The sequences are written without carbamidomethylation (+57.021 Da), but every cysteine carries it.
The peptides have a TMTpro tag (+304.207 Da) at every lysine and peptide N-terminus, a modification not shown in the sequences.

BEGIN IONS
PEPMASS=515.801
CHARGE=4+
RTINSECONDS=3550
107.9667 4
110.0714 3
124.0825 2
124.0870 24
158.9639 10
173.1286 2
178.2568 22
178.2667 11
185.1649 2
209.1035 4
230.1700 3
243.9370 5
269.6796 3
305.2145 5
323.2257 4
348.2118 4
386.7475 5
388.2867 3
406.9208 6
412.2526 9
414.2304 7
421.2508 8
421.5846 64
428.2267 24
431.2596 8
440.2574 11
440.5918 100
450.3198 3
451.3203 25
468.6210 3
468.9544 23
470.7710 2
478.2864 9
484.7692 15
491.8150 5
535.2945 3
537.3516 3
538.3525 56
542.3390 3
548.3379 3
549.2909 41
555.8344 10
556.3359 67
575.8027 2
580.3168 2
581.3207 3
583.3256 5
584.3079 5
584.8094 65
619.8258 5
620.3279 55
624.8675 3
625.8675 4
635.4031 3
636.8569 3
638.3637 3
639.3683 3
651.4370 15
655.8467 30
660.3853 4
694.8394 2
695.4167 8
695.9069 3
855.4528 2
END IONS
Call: PVGHCLEAAAVLSK
Estimated probability: 99%
Modifications: only the fixed ones | Matched intensity: 41% | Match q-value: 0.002 | Protein: Pyruvate dehydrogenase E1 component subunit beta, mitochondrial (Pdhb, Q9D051) | Precursor neutral mass: 2059.175 Da
What each peak is:
451.32	y1
538.35	y2
269.68	y2 2+
651.44	y3
695.42	b4
348.21	b4 2+
855.45	b5
428.23	b5 2+
484.77	b6 2+
549.29	b7 2+
584.81	b8 2+
620.33	b9 2+
655.85	b10 2+
575.80	b8-H2O 2+
110.07	imm(H)
305.21	cleaved tag

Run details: Species: Mus musculus. Recorded for this sample: material: heart. enzyme=trypsin. Setup: Orbitrap Fusion Lumos, HCD.